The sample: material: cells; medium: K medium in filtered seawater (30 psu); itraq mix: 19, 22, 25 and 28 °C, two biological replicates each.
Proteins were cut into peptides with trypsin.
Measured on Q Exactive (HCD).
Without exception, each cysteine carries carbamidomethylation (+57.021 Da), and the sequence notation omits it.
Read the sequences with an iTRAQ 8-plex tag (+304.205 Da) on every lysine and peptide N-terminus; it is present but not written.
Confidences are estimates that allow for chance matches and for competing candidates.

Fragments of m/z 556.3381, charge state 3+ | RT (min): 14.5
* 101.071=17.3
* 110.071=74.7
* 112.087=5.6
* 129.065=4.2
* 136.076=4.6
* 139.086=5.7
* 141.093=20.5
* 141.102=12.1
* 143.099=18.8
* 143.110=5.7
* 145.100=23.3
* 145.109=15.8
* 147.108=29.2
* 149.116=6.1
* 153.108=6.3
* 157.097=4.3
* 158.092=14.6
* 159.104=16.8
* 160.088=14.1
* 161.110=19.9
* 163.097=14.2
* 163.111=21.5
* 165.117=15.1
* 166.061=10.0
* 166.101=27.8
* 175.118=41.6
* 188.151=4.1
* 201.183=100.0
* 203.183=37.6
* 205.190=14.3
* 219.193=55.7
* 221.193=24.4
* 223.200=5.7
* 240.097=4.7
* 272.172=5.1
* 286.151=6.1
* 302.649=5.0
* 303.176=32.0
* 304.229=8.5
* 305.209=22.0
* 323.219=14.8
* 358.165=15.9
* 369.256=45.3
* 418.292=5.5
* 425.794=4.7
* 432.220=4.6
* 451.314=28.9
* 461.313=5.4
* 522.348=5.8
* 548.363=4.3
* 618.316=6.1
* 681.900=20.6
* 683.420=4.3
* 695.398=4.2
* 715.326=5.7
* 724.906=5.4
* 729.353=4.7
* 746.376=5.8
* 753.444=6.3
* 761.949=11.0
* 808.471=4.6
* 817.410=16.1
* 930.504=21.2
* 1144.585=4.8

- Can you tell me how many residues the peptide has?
  9 amino acid residues.

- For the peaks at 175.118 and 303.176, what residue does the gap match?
  The gap equals 128.058 and corresponds to glutamine (Q), which has a residue mass of 128.059.

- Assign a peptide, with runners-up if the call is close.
  KLAQSVEQR [99%]

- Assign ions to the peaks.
  369.256 b1++
175.118 y1
303.176 y2
305.209 intact tag
930.504 y8
101.071 Imm-Q
817.410 y7
158.092 y1-NH3
618.316 y5
286.151 y2-NH3
746.376 y6
112.087 Imm-R-NH3
461.313 b3++
425.794 b2++
729.353 y6-NH3
432.220 y3

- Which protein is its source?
  Uncharacterized protein (PCOR1329_LOCUS72656, A0ABN9X593, Prorocentrum cordatum), residues 868 to 876.